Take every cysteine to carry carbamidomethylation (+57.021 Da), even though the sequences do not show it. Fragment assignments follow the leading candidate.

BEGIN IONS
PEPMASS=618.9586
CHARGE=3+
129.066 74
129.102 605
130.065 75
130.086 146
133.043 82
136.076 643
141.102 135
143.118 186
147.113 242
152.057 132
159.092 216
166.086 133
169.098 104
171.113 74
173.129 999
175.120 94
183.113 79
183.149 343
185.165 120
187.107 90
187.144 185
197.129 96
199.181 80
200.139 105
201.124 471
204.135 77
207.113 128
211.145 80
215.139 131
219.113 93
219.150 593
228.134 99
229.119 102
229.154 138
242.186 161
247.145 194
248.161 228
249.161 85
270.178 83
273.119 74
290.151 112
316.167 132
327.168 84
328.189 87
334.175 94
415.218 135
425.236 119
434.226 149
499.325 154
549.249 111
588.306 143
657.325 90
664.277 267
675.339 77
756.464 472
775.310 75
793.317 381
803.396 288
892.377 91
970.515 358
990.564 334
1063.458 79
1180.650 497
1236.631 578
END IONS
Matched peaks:
147.113: y1
248.161: y2
434.226: y4
549.249: y5
664.277: y6
793.317: y7
892.377: y8
1063.458: y10
201.124: b2
415.218: b4
129.102: y1-H2O
130.086: y1-NH3
775.310: y7-H2O
183.113: b2-H2O
173.129: a2
273.119: int TGN
328.189: int IVD
136.076: Y immonium
Putative peptide: SIVDLYTGNVEDDADTK
Confidence: very high, 99%
Theoretical neutral mass: 1853.8531 Da
Mass error: +0.5 ppm
Intensity explained: 38%
Bonds covered: 10 of 16
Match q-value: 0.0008
Neutral mass: 1853.854 Da

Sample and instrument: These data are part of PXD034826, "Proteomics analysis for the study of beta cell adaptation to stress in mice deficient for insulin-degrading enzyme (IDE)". Taxonomy: Mus musculus. Islets (~100 per mouse) lysed in RIPA, ethanol-precipitated, reduced/alkylated (TCEP/CAA), trypsin digested; nanoLC on 50 cm C18 column, 180 min gradient, Q Exactive Plus, top-10 data-dependent HCD, triplicate injections. Digest: trypsin. Fragments with a clear isotope pattern were recalculated as singly charged ions.